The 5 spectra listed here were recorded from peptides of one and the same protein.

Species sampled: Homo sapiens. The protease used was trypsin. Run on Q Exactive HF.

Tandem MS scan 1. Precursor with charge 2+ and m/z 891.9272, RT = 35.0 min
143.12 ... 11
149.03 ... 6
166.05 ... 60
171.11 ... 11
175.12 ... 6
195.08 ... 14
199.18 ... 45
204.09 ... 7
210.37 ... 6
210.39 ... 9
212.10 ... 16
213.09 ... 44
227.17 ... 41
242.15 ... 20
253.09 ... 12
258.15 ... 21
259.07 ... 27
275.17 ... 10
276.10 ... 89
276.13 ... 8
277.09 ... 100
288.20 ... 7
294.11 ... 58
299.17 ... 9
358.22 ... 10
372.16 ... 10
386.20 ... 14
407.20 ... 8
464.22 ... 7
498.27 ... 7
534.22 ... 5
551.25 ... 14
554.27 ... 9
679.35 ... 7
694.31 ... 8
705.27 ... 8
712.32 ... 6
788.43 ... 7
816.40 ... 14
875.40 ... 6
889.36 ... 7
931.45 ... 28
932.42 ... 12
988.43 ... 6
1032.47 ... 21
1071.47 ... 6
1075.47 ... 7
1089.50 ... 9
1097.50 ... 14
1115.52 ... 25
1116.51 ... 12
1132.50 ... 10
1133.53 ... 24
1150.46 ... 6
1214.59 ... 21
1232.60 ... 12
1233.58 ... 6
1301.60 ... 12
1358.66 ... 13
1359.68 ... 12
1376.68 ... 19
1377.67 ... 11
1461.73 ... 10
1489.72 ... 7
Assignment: LIMYSAHDTTVSGLQM[Oxidation] (confidence 99%)
Ion assignments:
int(GL-CO)	143.12
y1	166.05
int(GL)	171.11
a2	199.18
b2	227.17
int(LQ)	242.15
int(HD)	253.09
int(SGL)	258.15
y2-H2O	276.10
y2-NH3	277.09
y2	294.11
int(GLQ)	299.17
b3	358.22
int(SGLQ)	386.20
y3	407.20
y4	464.22
y5-NH3	534.22
y5	551.25
b6	679.35
b7	816.40
b8	931.45
b9	1032.47
b10-H2O	1115.52
b10	1133.53
b11-H2O	1214.59
b11	1232.60
b12-H2O	1301.60
b13-H2O	1358.66
b14	1489.72

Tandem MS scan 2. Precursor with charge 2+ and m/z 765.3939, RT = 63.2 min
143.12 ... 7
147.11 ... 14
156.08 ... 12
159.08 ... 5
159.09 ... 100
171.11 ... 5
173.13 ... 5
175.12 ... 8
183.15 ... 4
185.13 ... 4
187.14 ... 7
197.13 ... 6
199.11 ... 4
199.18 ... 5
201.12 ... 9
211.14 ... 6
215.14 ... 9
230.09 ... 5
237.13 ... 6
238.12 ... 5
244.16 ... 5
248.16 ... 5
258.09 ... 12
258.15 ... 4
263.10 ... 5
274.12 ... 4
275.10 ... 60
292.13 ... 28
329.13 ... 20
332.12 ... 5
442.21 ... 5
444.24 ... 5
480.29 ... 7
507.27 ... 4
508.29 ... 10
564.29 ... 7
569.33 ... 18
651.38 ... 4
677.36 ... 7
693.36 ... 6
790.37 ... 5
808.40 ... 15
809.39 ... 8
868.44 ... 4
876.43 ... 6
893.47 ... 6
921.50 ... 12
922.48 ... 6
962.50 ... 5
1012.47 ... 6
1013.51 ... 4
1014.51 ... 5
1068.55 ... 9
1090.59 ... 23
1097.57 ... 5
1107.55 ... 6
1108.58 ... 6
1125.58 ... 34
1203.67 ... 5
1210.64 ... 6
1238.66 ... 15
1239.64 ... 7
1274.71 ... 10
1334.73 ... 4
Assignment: LSGLHGQDLFGIWS (confidence 99%)
Ion assignments:
immonium W	159.09
a2	173.13
b2	201.12
b3	258.15
y2-H2O	274.12
y2	292.13
b5	508.29
b7	693.36
b8-H2O	790.37
b8	808.40
b10	1068.55
a11	1097.57
b11-H2O	1107.55
b11	1125.58
b12	1238.66

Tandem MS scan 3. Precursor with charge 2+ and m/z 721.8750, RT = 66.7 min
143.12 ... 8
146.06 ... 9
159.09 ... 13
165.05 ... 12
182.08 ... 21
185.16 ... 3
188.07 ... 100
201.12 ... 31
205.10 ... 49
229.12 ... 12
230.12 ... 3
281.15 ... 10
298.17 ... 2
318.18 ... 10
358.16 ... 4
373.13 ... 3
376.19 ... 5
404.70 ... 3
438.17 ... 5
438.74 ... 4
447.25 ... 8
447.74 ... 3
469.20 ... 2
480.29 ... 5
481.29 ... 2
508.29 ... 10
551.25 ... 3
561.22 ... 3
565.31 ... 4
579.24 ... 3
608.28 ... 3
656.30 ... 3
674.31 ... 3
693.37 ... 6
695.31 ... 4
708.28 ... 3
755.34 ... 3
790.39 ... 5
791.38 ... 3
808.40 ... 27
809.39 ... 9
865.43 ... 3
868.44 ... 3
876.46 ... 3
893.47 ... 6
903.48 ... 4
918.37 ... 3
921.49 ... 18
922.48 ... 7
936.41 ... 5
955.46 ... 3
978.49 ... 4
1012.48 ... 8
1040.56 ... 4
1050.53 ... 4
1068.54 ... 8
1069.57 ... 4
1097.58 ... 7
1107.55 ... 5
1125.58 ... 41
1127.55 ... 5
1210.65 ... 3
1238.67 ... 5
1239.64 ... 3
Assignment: LSGLHGQDLFGIW (confidence 99%)
Ion assignments:
immonium W	159.09
b2	201.12
y1	205.10
int(DL)	229.12
y2	318.18
int(DLF)	376.19
b8++	404.70
a5	480.29
b5	508.29
b6	565.31
b7	693.37
b8-H2O	790.39
b8-NH3	791.38
b8	808.40
b9-H2O	903.48
b9	921.49
a10	1040.56
b10-H2O	1050.53
b10	1068.54
b11-H2O	1107.55
b11	1125.58
b12	1238.67

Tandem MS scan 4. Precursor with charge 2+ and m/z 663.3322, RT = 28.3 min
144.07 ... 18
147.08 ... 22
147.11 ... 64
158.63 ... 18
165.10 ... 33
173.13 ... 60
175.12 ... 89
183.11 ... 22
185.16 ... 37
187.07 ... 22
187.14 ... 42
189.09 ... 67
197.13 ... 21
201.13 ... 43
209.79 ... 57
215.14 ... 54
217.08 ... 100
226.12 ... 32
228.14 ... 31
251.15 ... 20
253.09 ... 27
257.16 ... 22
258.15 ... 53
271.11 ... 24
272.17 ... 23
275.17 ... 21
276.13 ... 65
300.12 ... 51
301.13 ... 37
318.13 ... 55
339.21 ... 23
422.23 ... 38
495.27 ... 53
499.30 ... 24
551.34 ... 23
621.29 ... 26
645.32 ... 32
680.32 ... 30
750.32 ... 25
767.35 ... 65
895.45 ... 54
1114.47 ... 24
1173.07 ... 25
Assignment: SETLKSEEFQK (confidence 99%)
Ion assignments:
y1	147.11
a2	189.09
b2	217.08
y2-H2O	257.16
y2-NH3	258.15
y2	275.17
b3-H2O	300.12
b3	318.13
y3	422.23
y5	680.32
y6-NH3	750.32
y6	767.35
y7	895.45

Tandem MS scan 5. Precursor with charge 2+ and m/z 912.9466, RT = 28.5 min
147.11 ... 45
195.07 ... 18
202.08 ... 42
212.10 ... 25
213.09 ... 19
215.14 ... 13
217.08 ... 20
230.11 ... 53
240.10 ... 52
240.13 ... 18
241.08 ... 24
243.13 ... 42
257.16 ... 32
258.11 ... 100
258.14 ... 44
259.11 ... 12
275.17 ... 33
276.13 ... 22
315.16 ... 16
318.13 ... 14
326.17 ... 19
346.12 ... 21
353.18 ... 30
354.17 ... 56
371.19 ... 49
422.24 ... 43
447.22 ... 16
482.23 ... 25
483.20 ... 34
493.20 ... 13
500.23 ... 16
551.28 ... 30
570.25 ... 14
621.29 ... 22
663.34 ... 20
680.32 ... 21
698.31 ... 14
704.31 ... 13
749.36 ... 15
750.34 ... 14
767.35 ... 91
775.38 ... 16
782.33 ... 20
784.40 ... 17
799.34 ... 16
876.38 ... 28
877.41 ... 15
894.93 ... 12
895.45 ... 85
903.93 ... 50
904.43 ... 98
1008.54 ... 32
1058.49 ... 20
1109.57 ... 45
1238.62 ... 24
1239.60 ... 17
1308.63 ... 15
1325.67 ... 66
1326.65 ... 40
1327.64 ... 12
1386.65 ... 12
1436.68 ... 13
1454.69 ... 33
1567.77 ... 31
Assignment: QELESETLKSEEFQK (confidence 99%)
Ion assignments:
y1	147.11
int(TL)	215.14
int(ES)	217.08
a2	230.11
b2-H2O	240.10
b2-NH3	241.08
int(EL)	243.13
y2-H2O	257.16
b2	258.11
y2-NH3	258.14
y2	275.17
int(FQ)	276.13
int(SET)	318.13
int(ESE)	346.12
b3-H2O	353.18
b3-NH3	354.17
b3	371.19
y3	422.24
b4-H2O	482.23
b4-NH3	483.20
int(SEEF)	493.20
b4	500.23
y4	551.28
b5-NH3	570.25
y11++	663.34
y5	680.32
b6-H2O	698.31
y6-NH3	750.34
y6	767.35
y13-H2O++	775.38
y13++	784.40
b7-H2O	799.34
y7	895.45
prec-H2O++	903.93
prec-NH3++	904.43
y8	1008.54
y9	1109.57
y10	1238.62
y11-NH3	1308.63
y11	1325.67
b12-NH3	1386.65
y12-H2O	1436.68
y12	1454.69
y13	1567.77

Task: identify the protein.
Prostatic acid phosphatase (ACP3, P15309).

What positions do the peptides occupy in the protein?
QELESETLKSEEFQK (165-179), SETLKSEEFQK (169-179), LSGLHGQDLFGIW (194-206), LSGLHGQDLFGIWS (194-207), LIMYSAHDTTVSGLQM (283-298).

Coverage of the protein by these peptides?
45 of 386 residues; coverage 12%.